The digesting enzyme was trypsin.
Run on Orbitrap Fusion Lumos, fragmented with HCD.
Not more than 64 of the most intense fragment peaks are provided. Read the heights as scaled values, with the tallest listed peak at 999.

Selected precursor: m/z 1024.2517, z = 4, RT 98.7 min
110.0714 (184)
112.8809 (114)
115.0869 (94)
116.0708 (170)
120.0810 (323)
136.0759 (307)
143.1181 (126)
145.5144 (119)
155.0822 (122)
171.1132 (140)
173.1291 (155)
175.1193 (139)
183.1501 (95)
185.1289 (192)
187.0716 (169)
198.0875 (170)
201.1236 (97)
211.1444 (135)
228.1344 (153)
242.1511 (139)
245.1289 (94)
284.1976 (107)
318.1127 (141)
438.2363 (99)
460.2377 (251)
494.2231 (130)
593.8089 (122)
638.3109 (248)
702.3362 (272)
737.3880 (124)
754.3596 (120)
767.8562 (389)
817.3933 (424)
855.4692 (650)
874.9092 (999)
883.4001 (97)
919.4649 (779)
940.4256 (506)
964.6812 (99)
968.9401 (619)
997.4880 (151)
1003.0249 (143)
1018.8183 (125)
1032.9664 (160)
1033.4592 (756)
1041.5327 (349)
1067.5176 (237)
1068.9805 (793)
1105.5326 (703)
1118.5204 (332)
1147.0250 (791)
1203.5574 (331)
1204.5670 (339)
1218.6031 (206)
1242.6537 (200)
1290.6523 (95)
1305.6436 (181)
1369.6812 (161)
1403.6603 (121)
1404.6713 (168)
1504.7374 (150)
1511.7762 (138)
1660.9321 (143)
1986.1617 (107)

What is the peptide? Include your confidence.
1. [+229.1629]-C[+57.0215]YGWSLAHAQMVDMGEAVGIIAAQSIGEPGTQLTM[+15.9949]R (almost certain)

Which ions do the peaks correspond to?
175.1193 y1; 919.4649 y8; 460.2377 y8 2+; 1105.5326 y10; 1218.6031 y11; 1305.6436 y12; 1504.7374 y14; 883.4001 b5; 1067.5176 b7; 1204.5670 b8; 638.3109 b9 2+; 1403.6603 b10; 702.3362 b10 2+; 767.8562 b11 2+; 817.3933 b12 2+; 874.9092 b13 2+; 940.4256 b14 2+; 968.9401 b15 2+; 1033.4592 b16 2+; 1068.9805 b17 2+; 1118.5204 b18 2+; 1147.0250 b19 2+; 1203.5574 b20 2+; 855.4692 y8-CH4SO; 1041.5327 y10-CH4SO; 1511.7762 y15-CH4SO; 143.1181 internal-AV-CO; 155.0822 internal-PG; 171.1132 internal-AV; 173.1291 internal-SL-CO; 185.1289 internal-LA; 187.0716 internal-GE; 201.1236 internal-SL; 228.1344 internal-AVG; 242.1511 internal-QL; 284.1976 internal-GII; 318.1127 internal-MGE; 110.0714 imm H; 136.0759 imm Y; 1404.6713 b10 M+1